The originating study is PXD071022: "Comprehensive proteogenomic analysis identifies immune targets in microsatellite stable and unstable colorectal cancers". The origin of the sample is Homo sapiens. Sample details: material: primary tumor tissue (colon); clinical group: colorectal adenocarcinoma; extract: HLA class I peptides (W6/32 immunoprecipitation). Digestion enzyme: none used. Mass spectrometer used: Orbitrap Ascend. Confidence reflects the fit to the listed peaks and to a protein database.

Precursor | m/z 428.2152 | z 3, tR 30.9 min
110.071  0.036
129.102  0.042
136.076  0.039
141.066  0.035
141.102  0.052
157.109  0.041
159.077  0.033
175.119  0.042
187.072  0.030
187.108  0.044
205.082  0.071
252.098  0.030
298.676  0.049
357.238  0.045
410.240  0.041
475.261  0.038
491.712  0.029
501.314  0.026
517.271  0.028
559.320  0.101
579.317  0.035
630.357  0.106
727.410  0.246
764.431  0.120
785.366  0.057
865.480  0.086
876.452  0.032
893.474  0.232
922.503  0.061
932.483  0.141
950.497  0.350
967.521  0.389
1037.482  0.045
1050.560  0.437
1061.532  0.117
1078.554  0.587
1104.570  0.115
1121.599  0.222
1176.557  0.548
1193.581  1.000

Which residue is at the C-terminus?
A, alanine.

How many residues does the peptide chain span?
It contains 11 residues.

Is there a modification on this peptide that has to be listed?
No.

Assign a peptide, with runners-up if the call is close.
RPWRPAEGQDA, 99%

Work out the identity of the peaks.
- 205.082: y2
- 298.676: b4^2
- 764.431: b6
- 893.474: b7
- 950.497: b8
- 1078.554: b9
- 1193.581: b10
- 187.072: y2-18
- 579.317: b4-17
- 876.452: b7-17
- 932.483: b8-18
- 1061.532: b9-17
- 1176.557: b10-17
- 865.480: a7
- 922.503: a8
- 1050.560: a9

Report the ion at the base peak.
At m/z 1193.581 the ion is b10, which denotes the first 10 residues (RPWRPAEGQD), charge 1+.

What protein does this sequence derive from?
Laminin subunit beta-3 (LAMB3, Q13751), residues 300 to 310.

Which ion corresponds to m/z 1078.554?
Identity of m/z 1078.554: b9 - the first 9 residues (RPWRPAEGQ), charge 1+.